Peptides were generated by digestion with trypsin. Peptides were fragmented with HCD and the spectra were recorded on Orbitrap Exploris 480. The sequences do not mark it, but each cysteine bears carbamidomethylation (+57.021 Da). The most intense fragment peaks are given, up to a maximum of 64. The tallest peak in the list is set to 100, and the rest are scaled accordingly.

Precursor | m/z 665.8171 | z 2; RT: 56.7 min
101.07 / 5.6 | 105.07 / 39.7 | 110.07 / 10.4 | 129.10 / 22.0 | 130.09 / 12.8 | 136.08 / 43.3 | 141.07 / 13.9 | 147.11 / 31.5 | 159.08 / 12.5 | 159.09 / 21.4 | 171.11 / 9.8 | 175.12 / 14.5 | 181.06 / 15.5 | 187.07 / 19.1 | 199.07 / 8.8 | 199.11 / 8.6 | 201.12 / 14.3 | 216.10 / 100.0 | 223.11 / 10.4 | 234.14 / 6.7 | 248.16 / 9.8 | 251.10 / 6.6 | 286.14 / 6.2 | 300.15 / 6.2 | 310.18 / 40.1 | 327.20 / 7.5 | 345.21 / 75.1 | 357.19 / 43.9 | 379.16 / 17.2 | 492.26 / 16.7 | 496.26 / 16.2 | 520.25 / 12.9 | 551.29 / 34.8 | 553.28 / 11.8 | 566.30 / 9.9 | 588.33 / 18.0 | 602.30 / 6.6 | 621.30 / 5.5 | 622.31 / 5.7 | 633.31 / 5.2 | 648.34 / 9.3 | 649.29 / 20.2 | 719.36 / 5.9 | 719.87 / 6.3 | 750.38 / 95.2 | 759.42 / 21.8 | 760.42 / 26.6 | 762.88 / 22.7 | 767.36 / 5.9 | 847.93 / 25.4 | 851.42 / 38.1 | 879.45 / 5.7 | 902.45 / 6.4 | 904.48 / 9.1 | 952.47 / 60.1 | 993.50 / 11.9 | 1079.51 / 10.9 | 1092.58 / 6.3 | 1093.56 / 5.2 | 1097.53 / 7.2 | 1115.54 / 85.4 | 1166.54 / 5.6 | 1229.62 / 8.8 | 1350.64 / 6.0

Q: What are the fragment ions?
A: b(2)+ = 216.10 | y(6)+ = 750.38 | y(9)+ = 1115.54 | y(8)+ = 952.47 | immonium Y = 136.08 | y(7)+ = 851.42 | b(3)+ = 379.16 | y(1)+ = 175.12 | b(2)-NH3+ = 199.07 | y(9)-H2O+ = 1097.53 | internal-TPS = 286.14 | immonium Q = 101.07

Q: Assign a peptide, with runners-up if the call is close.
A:
1. SQYTTPSEYVR, probability 0.99
Another precursor seems to contribute: ADLGISHAHVNQYGSVPTK, 3+, precursor 665.34. Ions: y(1)+ = 147.11 | b(2)+ = 187.07 | y(2)+ = 248.16 | b(3)+ = 300.15 | y(3)+ = 345.21 | y(6)+ = 588.33 | y(8)+ = 879.45 | b(9)+ = 902.45 | y(9)+ = 993.50 | y(11)+ = 1229.62